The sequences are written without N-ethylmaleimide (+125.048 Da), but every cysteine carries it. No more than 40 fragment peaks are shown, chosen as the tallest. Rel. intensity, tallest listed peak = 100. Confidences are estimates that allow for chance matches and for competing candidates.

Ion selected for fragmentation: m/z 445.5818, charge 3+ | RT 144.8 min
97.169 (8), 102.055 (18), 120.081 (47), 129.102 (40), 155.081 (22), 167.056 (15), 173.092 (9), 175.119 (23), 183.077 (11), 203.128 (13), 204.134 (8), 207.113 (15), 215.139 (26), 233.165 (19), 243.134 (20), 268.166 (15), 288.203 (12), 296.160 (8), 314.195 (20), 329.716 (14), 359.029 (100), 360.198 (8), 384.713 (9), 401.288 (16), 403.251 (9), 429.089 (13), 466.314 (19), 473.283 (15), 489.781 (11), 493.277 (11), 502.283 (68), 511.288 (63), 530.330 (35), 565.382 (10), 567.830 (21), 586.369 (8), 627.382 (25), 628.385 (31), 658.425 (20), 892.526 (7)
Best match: EAIESFKELLR, 0.99
Formula: C60H99N15O19
Error: -0.4 ppm
Bonds covered: 9 of 10
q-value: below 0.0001
Protein: LD24714p (Prp40, Q9VQK5)
Observed mass: 1333.724 Da
Peak labels:
a1 102.055
F immonium 120.081
a2 173.092
y1 175.119
b2-H2O 183.077
int IE-CO 215.139
int IE 243.134
y2 288.203
b3-H2O 296.160
y5++ 329.716
y3 401.288
y6++ 403.251
y8-H2O++ 502.283
y8++ 511.288
y4 530.330
y9++ 567.830
y5 658.425
y7 892.526

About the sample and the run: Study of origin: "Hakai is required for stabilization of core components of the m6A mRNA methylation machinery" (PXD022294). The sample was taken from Drosophila melanogaster. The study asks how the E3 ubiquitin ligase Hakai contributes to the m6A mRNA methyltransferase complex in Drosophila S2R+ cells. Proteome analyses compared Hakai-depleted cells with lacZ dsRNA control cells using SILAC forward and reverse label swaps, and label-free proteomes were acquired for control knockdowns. Sample conditions: strain: S2R+; material: cells; genotype: control knockdown (lacZ dsRNA). Digestion enzyme: trypsin. Data were collected with HCD fragmentation on Q Exactive Plus.